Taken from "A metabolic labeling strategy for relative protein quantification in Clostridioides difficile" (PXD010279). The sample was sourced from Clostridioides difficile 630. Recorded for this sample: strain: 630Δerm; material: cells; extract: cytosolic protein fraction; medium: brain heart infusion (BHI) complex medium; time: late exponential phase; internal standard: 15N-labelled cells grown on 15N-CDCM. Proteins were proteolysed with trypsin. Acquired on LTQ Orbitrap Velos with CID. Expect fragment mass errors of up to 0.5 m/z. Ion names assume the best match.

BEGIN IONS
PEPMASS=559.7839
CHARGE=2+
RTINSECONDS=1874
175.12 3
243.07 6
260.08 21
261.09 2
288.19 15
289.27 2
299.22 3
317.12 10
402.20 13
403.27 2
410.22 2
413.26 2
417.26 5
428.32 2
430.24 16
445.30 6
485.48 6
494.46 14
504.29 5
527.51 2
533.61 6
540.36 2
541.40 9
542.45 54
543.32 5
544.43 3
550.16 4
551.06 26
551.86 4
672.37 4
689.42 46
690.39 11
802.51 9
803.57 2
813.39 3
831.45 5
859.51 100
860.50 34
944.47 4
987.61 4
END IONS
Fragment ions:
y1	175.12
b2-NH3	243.07
b2	260.08
y2	288.19
b3-H2O	299.22
b3	317.12
a4	402.20
b4-NH3	413.26
y3	417.26
b4	430.24
y9(2+)	494.46
y4	504.29
b5-H2O	540.36
b5-NH3	541.40
precursor-H2O(2+)	551.06
y6-NH3	672.37
y6	689.42
y6 M+1	690.39
y7	802.51
y7 M+1	803.57
b8-H2O	813.39
b8	831.45
y8	859.51
y8 M+1	860.50
b9	944.47
y9	987.61
Assignment: MQGLQGSEIR, probability 99%
Mods: none; Chemical formula: C45H79N15O16S; Error: -1.6 ppm; Matched intensity: 79%; Backbone bonds with an ion: 8 of 9; Protein match: Aminotransferase (CD630_36640, Q181R8); Protein positions: 9-18; Protein's organism: Clostridioides difficile; Measured neutral mass: 1117.553 Da